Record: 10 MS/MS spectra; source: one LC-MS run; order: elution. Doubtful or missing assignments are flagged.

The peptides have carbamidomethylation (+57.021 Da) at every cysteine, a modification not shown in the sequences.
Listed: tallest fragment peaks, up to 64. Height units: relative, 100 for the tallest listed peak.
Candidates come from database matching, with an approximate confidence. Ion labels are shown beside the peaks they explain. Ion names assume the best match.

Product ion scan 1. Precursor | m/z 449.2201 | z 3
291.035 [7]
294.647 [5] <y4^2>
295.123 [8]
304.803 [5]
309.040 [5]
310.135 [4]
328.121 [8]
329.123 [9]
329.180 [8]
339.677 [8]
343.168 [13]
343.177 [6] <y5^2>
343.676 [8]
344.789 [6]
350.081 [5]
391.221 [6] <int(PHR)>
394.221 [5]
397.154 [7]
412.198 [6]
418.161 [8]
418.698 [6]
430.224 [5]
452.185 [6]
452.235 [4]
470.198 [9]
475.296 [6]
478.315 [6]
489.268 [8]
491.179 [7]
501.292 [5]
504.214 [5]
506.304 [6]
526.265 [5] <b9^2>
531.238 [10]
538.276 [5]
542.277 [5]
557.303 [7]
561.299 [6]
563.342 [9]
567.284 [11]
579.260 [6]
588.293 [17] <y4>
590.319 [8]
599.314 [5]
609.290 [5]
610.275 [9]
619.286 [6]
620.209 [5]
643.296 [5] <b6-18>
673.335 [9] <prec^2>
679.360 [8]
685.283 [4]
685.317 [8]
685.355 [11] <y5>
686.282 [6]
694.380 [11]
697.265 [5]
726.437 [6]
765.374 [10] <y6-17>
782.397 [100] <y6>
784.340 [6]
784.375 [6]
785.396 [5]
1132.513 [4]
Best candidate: ITYADPPHRFE
ID confidence: 0.50
Alternative assignments: anything else 0.50

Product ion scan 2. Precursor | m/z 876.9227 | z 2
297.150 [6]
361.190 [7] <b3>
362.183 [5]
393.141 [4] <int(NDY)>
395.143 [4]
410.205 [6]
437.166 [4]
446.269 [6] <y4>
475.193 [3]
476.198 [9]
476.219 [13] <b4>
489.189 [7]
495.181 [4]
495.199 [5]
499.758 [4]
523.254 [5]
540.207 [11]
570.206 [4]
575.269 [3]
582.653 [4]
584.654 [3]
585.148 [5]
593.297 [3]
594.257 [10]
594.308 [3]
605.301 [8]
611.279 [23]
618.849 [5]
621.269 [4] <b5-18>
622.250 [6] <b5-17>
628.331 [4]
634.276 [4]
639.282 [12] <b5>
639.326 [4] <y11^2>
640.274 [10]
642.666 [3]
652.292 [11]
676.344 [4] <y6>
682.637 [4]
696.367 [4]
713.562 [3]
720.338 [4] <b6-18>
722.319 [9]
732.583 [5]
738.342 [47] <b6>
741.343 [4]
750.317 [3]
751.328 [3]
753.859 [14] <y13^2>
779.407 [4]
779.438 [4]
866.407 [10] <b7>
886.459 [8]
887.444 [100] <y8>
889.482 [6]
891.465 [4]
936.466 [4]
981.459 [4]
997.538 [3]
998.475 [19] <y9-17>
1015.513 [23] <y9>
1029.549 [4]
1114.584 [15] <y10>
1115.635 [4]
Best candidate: VFNDYVQPNTQ[+0.9840]VAEK
ID confidence: 0.80
Alternative assignments: VFNDYVQPN[+0.9840]TQVAEK 0.15
These differ only in where the modification sits.

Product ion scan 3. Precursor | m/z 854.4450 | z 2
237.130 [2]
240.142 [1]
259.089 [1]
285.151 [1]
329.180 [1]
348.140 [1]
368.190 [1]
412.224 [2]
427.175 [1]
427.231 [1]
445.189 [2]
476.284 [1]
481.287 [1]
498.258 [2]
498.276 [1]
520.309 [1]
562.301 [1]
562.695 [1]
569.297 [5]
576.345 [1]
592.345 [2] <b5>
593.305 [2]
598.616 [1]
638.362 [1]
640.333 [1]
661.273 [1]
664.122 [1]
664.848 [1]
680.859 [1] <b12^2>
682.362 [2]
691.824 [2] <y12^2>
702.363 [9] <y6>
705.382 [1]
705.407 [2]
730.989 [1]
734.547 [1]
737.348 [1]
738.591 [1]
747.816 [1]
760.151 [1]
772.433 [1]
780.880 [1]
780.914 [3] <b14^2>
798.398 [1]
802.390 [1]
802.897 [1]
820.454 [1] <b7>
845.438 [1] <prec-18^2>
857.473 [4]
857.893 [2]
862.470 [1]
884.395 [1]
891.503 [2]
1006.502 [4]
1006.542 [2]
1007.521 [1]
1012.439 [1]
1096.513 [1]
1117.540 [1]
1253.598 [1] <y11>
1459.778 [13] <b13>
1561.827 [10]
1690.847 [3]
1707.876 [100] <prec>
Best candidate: IVIEHLDADPEKVTE
ID confidence: 0.99
Alternative assignments: -
PTMs: none; Error: +1.6 ppm; Bond coverage: 8 of 14

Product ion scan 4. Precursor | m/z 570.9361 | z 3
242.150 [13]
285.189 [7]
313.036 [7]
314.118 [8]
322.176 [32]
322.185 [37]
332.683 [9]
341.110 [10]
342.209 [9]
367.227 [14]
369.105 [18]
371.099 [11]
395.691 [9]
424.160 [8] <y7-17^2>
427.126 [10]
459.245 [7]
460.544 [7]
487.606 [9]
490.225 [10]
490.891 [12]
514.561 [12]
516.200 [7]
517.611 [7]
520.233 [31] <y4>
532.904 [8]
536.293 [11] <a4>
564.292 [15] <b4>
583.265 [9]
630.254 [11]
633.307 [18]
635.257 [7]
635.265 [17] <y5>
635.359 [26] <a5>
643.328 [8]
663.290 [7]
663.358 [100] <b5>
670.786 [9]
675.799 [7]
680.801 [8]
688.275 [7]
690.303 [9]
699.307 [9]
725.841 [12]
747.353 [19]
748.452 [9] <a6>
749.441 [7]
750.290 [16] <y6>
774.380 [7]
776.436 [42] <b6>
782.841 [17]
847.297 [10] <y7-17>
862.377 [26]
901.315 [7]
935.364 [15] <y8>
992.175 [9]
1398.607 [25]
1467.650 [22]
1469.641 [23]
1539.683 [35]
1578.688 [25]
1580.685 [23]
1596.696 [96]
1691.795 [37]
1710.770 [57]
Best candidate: RYPFVLANDDTQ[+0.9840]DR
ID confidence: 0.85
Alternative assignments: anything else 0.15
PTMs: deamidation on Q12; Error: -8.4 ppm; Bond coverage: 6 of 13

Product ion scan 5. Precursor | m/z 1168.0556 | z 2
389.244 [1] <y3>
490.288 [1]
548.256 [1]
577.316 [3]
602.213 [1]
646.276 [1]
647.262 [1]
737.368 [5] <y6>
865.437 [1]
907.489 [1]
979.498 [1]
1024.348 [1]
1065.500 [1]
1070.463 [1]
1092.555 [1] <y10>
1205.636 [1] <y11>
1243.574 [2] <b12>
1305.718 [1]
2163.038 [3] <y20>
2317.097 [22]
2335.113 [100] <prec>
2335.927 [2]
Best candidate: TAANQCVNGDVLNAGICSTITR
ID confidence: 0.60
Alternative assignments: anything else 0.40

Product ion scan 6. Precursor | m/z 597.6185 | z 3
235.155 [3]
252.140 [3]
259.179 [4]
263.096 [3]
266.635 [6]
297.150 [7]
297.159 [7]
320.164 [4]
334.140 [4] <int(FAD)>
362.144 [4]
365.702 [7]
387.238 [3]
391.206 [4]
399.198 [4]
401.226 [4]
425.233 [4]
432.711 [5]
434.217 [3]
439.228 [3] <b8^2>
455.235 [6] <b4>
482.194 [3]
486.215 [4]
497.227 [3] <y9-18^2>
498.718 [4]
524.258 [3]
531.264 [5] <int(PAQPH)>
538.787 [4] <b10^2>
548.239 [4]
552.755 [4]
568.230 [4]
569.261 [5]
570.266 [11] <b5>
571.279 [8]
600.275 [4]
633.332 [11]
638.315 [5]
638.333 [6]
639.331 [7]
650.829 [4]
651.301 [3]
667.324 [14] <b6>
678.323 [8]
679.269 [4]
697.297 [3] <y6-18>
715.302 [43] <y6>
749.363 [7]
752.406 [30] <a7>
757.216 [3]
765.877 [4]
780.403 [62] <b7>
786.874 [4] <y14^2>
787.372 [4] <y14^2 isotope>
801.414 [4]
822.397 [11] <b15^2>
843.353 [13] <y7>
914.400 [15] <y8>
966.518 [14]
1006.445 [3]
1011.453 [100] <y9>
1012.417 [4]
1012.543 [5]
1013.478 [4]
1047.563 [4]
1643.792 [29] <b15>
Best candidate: FAVHDPLPAQPHFADE
ID confidence: 0.99
Alternative assignments: -
PTMs: none; Error: -4.9 ppm; Bond coverage: 9 of 15

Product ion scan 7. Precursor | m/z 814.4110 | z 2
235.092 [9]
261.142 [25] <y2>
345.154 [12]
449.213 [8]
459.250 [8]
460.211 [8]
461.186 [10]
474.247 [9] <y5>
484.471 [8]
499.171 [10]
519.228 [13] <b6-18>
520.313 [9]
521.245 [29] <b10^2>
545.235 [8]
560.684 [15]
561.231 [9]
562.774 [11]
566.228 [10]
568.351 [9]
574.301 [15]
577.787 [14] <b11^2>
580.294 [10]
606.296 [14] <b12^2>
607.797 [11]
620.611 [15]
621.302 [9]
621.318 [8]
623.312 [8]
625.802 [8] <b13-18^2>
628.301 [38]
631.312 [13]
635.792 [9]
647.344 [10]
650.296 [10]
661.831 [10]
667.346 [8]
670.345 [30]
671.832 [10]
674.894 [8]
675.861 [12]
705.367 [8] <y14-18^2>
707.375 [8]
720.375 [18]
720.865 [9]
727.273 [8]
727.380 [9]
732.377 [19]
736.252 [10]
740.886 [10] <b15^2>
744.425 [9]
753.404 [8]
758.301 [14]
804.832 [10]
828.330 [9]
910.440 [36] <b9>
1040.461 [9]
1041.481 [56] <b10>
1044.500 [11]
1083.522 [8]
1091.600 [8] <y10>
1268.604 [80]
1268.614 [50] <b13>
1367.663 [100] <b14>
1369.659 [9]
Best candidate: EAHAGAPLYMLGGVIE
ID confidence: 0.99
Alternative assignments: -
PTMs: none; Error: -0.1 ppm; Bond coverage: 8 of 15

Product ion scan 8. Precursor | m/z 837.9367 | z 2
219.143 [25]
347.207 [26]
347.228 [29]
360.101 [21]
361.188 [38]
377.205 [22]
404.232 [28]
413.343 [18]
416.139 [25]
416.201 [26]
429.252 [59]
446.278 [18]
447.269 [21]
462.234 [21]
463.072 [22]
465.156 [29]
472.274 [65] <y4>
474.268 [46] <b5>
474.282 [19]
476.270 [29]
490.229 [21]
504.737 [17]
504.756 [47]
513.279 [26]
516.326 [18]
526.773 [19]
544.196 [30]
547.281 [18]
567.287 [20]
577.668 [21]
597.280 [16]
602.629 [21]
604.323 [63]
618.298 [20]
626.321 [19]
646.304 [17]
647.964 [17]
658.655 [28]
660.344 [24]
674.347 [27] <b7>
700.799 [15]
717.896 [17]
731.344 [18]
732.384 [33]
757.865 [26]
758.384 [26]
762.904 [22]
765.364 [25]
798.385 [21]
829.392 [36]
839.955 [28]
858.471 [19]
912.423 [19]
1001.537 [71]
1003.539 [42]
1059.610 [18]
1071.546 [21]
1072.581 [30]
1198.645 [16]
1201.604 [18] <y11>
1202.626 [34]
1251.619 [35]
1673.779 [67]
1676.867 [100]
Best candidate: LGGFVQ[+0.9840]AGPDFIDIPK
ID confidence: 0.40
Alternative assignments: anything else 0.60

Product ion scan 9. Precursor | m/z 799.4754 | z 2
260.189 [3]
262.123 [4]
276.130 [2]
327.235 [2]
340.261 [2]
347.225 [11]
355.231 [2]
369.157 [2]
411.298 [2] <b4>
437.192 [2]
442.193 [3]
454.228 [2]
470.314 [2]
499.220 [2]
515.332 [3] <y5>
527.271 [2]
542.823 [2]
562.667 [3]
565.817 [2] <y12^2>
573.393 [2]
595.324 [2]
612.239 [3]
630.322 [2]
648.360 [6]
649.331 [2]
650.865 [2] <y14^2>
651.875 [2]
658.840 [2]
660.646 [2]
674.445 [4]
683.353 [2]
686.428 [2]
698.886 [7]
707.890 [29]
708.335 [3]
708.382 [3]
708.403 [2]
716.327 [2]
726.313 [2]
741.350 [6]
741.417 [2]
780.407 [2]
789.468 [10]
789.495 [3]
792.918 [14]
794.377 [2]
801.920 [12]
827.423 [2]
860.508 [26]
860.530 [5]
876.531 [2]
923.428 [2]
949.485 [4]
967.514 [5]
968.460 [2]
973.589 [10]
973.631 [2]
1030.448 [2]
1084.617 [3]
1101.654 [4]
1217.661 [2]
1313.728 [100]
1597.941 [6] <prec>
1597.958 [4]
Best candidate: LAILGPGTGFGVAGLVR
ID confidence: 0.55
Alternative assignments: anything else 0.45

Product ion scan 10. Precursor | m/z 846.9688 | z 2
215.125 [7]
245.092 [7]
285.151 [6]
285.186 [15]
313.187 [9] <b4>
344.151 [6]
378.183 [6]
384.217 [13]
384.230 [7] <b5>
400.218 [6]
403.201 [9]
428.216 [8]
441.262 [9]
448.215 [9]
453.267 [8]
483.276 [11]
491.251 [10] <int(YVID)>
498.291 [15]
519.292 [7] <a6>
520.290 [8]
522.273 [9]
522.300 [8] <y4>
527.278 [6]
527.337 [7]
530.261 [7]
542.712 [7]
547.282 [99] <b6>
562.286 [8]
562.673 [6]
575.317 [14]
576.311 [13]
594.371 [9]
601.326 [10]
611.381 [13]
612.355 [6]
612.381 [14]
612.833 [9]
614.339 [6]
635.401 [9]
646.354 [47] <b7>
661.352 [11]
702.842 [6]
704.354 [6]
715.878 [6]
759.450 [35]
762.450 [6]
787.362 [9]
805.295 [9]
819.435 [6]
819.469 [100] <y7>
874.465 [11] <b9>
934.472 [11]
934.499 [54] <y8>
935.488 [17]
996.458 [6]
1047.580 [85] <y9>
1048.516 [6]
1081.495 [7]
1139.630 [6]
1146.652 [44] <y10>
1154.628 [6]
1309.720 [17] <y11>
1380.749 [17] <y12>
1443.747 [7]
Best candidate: AAAVAYVIDPSLFTVR
ID confidence: 0.90
Alternative assignments: -
PTMs: none; Error: -1.0 ppm; Bond coverage: 7 of 15

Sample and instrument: The sample analysed here came from Caulobacter vibrioides NA1000. The sample: strain: NA1000; medium: PYE. The protease here was trypsin. Measured on timsTOF Pro.